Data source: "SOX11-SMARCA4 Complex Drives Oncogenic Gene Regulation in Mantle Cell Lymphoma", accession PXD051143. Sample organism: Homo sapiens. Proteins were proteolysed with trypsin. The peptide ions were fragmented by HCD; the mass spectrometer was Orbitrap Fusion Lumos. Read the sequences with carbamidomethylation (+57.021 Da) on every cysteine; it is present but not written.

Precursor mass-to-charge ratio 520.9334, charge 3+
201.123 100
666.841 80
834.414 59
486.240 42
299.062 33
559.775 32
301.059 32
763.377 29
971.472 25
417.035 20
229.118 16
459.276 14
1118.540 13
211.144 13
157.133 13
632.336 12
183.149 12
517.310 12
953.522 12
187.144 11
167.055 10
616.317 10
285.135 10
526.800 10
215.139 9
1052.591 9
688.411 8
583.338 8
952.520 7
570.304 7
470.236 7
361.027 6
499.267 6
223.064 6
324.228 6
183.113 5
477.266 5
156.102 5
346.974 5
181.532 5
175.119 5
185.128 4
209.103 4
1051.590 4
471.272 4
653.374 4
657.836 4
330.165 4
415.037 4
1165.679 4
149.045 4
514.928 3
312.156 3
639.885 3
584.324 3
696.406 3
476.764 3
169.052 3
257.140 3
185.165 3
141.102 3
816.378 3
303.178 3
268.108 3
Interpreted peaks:
y1 +R	175.119
y2 +Q	303.178
y4 +TL	517.310
y5 +D	632.336
y6 +M	763.377
y7 +A	834.414
y8 +H	971.472
y8++	486.240
y9 +F	1118.540
y9++	559.775
y10++ +L	616.317
y11++ +T	666.841
b2 +DI	229.118
b3 +T	330.165
y11-H2O++	657.836
b3-H2O	312.156
a2	201.123
precursor-H2O+++	514.928
internal-IT-CO	187.144
internal-HA	209.103
internal-IT	215.139
internal-FH-CO	257.140
internal-FH	285.135
internal-TLFH	499.267
Best match: DITLFHAMDTLQR (99%)
Modified residues: none; Molecular formula: C68H109N19O21S; Theoretical neutral mass: 1559.7766 Da; Error: +1.1 ppm; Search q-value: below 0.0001; Observed mass: 1559.778 Da
Probably mixed in: ALPLIVGAQLIHADK (3+), giving b2 185.128, y4 470.236, y6 696.406, y9 952.520, y10 1051.590